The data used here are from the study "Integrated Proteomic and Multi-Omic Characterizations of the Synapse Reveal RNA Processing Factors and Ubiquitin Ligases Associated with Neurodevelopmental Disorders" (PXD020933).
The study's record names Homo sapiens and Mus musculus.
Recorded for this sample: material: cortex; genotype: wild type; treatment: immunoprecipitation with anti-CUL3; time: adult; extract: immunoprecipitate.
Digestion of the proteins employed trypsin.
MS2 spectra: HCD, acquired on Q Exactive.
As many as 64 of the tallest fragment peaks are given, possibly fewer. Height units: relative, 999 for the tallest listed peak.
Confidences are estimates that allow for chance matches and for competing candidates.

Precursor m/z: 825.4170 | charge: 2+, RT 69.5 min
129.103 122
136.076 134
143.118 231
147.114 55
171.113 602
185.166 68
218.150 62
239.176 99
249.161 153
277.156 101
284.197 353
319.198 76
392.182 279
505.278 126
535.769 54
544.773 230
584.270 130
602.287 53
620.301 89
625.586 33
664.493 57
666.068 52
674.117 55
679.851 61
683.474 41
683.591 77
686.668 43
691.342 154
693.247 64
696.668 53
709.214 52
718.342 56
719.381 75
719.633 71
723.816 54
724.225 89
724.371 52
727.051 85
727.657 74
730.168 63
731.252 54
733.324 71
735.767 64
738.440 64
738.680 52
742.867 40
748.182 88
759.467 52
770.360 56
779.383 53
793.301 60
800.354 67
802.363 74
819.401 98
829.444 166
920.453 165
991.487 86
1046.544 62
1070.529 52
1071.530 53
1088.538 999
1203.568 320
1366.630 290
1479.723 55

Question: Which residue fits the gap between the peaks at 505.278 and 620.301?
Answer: The observed gap, 115.023, agrees with the residue mass of aspartate (D), 115.027.

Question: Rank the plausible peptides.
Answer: AVIYN(+0.98)PATQADWTAK
Conf.: 99%

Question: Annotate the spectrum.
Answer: 1088.538 [y10], 171.113 [b2], 284.197 [b3], 1203.568 [y11], 1366.630 [y12], 392.182 [internal-IYN(+0.98)], 143.118 [a2], 544.773 [y10^2], 920.453 [y8], 691.342 [y6], 249.161 [internal-IY-CO], 136.076 [immonium Y], 584.270 [internal-PATQAD], 505.278 [y4], 129.103 [y1-H2O], 277.156 [internal-IY], 819.401 [y7], 620.301 [y5], 991.487 [y9], 319.198 [y3], 218.150 [y2], 147.114 [y1], 1479.723 [y13], 535.769 [y10-H2O^2], 602.287 [y11^2], 1071.530 [y10-H2O+i], 1070.529 [y10-H2O]

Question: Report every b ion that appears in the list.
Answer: b2 and b3.

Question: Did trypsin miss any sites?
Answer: Missed cleavages: none.

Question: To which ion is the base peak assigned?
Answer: The ion y10 gives the peak at m/z 1088.538; it corresponds to the last 10 residues (PATQADWTAK), charge 1+.

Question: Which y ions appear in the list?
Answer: y1, y2, y3, y4, y5, y6, y7, y8, y9, y10, y11, y12 and y13.